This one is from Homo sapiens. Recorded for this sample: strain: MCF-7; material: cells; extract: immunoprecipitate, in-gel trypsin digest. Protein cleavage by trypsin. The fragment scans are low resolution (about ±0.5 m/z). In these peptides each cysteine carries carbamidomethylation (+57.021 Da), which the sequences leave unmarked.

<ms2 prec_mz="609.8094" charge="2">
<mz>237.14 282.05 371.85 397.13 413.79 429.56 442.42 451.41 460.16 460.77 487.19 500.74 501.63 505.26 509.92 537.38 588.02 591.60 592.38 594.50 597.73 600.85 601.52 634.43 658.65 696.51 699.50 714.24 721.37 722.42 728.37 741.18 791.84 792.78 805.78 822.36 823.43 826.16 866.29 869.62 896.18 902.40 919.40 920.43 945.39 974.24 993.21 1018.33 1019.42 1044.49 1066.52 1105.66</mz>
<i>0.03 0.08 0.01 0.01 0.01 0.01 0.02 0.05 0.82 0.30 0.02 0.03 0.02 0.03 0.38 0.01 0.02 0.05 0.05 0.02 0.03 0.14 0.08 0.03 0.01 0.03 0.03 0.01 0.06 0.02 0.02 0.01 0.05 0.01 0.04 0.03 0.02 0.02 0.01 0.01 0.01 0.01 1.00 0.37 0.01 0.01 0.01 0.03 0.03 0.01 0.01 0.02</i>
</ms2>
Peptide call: ALPAM[Oxidation]MQWVR
Confidence: 0.50
Could also be: ALPAMM[Oxidation]QWVR (0.15)
The doubt is over which residue is modified.
Precursor neutral mass: 1217.604 Da
What each peak is under the best match: y3 460.16; b3 282.05; p-H2O++ 600.85